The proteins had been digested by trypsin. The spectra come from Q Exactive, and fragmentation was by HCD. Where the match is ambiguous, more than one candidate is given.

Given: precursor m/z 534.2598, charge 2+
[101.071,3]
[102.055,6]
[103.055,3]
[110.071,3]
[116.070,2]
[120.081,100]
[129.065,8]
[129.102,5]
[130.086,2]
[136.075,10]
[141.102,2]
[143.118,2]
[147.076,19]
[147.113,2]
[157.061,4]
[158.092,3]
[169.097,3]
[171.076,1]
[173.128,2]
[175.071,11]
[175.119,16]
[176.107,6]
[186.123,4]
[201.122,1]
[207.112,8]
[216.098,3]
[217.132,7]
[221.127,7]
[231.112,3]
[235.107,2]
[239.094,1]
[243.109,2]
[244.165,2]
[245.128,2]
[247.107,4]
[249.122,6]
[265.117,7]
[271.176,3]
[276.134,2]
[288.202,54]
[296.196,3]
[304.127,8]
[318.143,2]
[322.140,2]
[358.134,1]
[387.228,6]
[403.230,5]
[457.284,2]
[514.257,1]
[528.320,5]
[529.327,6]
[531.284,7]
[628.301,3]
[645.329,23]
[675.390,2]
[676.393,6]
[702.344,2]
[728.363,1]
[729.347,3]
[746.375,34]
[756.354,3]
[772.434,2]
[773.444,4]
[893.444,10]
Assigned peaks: 175.119 = y1; 288.202 = y2; 403.230 = y3; 531.284 = y4; 645.329 = y5; 746.375 = y6; 893.444 = y7; 175.071 = b2; 322.140 = b3; 158.092 = y1-NH3; 271.176 = y2-NH3; 514.257 = y4-NH3; 628.301 = y5-NH3; 728.363 = y6-H2O; 729.347 = y6-NH3; 157.061 = b2-H2O; 304.127 = b3-H2O; 147.076 = a2; 207.112 = internal SF-CO; 216.098 = internal TN; 221.127 = internal FT-CO; 231.112 = internal FT-H2O; 235.107 = internal SF; 243.109 = internal NQ; 249.122 = internal FT; 358.134 = internal NQD; 101.071 = Imm-Q; 120.081 = Imm-F
Match: SSFTNQDLR - 99%
PTMs: none
Formula: C44H70N14O17
Monoisotopic mass: 1066.5043 Da
Backbone bonds with an ion: 7 of 8
Observed mass: 1066.505 Da